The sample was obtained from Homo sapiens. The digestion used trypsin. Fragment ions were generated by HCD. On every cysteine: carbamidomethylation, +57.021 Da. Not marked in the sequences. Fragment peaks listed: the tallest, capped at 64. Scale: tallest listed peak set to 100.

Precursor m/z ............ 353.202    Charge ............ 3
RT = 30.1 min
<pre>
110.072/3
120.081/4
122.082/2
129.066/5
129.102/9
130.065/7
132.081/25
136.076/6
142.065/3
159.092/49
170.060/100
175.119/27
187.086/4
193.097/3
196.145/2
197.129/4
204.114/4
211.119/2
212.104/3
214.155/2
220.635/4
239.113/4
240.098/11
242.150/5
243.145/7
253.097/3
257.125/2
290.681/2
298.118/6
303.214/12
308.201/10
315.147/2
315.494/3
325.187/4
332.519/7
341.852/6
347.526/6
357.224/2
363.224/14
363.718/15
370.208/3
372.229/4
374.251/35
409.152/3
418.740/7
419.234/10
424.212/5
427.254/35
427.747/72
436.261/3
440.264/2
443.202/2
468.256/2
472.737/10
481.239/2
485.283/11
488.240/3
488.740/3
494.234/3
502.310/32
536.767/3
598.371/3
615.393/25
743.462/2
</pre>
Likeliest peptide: WQQLQAKR
Chance of being right: 99%
Mods: none
Calculated monoisotopic mass: 1056.5829 Da
Explained intensity: 50%
Protein: Pre-mRNA-processing-splicing factor 8 (PRPF8, Q6P2Q9)
Position in protein: 37-44
Protein's organism: Homo sapiens
Explained peaks:
y1 175.119
y2 303.214
y3 374.251
y4 502.310
y5 615.393
y5^2+ 308.201
y6^2+ 372.229
y7^2+ 436.261
b2 315.147
b3 443.202
y3-NH3 357.224
y4-NH3 485.283
y4-NH3^2+ 243.145
y5-NH3 598.371
y6-NH3^2+ 363.718
y7-NH3^2+ 427.747
b2-NH3 298.118
precursor-NH3^3+ 347.526
int QL-CO 214.155
int QL 242.150
int QQ 257.125
int QQL 370.208
immonium W 159.092